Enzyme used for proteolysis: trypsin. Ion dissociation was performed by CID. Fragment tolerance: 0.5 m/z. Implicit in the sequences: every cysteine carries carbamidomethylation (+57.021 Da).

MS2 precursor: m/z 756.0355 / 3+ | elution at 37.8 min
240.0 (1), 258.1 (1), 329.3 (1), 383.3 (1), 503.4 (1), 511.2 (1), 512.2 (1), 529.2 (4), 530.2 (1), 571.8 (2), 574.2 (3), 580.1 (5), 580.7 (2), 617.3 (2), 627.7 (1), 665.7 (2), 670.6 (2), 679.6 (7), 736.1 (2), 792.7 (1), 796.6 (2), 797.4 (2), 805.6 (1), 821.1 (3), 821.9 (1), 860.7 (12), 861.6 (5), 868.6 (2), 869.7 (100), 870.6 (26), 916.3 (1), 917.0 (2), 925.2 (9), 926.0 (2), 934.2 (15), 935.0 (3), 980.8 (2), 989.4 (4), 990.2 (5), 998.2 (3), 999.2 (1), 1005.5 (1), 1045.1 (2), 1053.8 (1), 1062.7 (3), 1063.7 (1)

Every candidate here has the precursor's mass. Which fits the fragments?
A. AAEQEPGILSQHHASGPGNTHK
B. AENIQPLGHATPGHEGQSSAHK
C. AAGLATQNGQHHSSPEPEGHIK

AAEQEPGILSQHHASGPGNTHK, listed as A.

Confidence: 99%
Ions assigned: b5 529.2 | b5+i 530.2 | y17³⁺ 580.1 | y13²⁺ 679.6 | b8 796.6 | y16²⁺ 821.1 | y17-H2O²⁺ 860.7 | y17²⁺ 869.7 | y18-H2O²⁺ 925.2 | y18²⁺ 934.2 | y19²⁺ 998.2 | y20²⁺ 1062.7